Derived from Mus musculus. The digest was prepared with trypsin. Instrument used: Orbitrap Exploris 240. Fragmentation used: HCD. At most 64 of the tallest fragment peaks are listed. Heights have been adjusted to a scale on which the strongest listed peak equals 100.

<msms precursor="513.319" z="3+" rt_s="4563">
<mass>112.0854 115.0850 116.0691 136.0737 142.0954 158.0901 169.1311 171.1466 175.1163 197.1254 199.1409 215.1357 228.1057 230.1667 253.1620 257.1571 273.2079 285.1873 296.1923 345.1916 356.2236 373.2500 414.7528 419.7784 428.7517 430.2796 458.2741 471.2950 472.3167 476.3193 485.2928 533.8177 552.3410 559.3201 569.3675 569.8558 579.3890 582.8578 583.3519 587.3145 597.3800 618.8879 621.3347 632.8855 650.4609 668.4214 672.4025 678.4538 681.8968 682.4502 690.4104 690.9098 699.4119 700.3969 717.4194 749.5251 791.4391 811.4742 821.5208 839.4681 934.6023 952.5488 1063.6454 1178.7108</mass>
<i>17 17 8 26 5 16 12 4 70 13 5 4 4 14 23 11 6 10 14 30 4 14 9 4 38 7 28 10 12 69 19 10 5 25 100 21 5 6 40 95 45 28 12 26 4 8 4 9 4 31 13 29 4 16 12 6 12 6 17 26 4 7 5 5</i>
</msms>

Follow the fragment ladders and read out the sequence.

The precursor is at m/z 513.319, its charge is 3+, and its neutral mass is 1536.935 Da.

The y series is read from the C-terminus and starts from water plus a proton (19.018):
y1 175.1163: +156.0985 = R
y3 373.2500: +198.1337 = a gap consistent with V + V
y4 472.3167: +99.0667 = V
y5 569.3675: +97.0508 = P
y6 682.4502: +113.0827 = L/I
End of the y ladder to MH+: 855.49 = a stretch of undetermined residues

Stepping through the b ions from the N-terminus, beginning from a proton (1.007):
b1 345.1916: +344.1843 = D with the terminal +229.16
b2 458.2741: +113.0825 = L/I
b3 587.3145: +129.0404 = E
b4 700.3969: +113.0824 = L/I

From b 700.3969, y 682.4502 and the neutral mass: 156.10 = R

That gives (tmt)-DLELRLPV(198.1337 Da)R; these steps do not settle the rest. Any L could be I.

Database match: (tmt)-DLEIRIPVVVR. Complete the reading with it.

The gap of 198.1337 is VV, calculated 198.137.
Peptide mass: 1536.955 Da (calculated).

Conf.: secure, 99%
Matched peaks:
112.0854	immonium R-17
158.0901	y1-17
169.1311	internal-PV-28
171.1466	internal-VV-28
175.1163	y1
197.1254	internal-PV
199.1409	internal-VV
230.1667	tag ion
257.1571	y2-17
285.1873	y5^2+
296.1923	internal-PVV
345.1916	b1
356.2236	y3-17
373.2500	y3
419.7784	y7^2+
428.7517	b5^2+
430.2796	a2
458.2741	b2
472.3167	y4
476.3193	y8^2+
485.2928	b6^2+
533.8177	b7^2+
552.3410	y5-17
559.3201	a3
569.3675	y5
583.3519	b8^2+
587.3145	b3
597.3800	y10^2+
632.8855	b9^2+
672.4025	a4
682.4502	y6
700.3969	b4
821.5208	y7-17
839.4681	b5-17
934.6023	y8-17
952.5488	b6-17
1063.6454	y9-17